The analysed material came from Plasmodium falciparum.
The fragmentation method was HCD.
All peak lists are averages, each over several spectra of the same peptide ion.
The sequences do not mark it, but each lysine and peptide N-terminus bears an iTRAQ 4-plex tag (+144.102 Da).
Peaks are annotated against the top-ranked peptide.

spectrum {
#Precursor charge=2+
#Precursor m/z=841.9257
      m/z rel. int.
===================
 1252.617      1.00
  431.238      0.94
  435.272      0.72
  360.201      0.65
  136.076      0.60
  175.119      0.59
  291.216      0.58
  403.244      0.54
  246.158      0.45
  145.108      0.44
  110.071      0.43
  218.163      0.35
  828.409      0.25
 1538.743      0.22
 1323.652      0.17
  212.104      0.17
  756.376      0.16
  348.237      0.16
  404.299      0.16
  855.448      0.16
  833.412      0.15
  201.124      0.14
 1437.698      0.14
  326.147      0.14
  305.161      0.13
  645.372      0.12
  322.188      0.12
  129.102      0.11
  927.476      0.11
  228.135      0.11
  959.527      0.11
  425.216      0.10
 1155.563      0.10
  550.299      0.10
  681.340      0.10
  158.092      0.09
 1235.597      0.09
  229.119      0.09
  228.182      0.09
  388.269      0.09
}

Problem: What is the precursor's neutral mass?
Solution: Mass (neutral) 1681.837 Da, computed as (m/z − 1.00728) × 2.

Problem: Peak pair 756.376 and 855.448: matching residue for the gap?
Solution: Delta = 99.072; match: valine (V) (residue mass 99.068).

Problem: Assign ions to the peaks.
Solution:
145.108: cleaved tag
158.092: y1-NH3
175.119: y1
201.124: int(DI-CO)
212.104: int(PN)
218.163: a1
229.119: int(DI)
246.158: b1
305.161: y2-NH3
322.188: y2
326.147: int(PNN)
360.201: b2
403.244: a3
425.216: int(PNNV)
431.238: b3
435.272: y3
550.299: y4
681.340: y5
756.376: b6
828.409: y6
833.412: prec-NH3++
855.448: b7
927.476: y7
1155.563: y9
1235.597: y10-NH3
1252.617: y10
1323.652: y11
1437.698: y12

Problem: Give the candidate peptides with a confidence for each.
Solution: TNAPNNVFMDIFR, very strong

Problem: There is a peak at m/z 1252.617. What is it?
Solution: m/z 1252.617 represents y10, namely the last 10 residues (PNNVFMDIFR), charge 1+.

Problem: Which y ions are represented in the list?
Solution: y1, y2, y3, y4, y5, y6, y7, y9, y10, y11 and y12.

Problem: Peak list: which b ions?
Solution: b1, b2, b3, b6 and b7.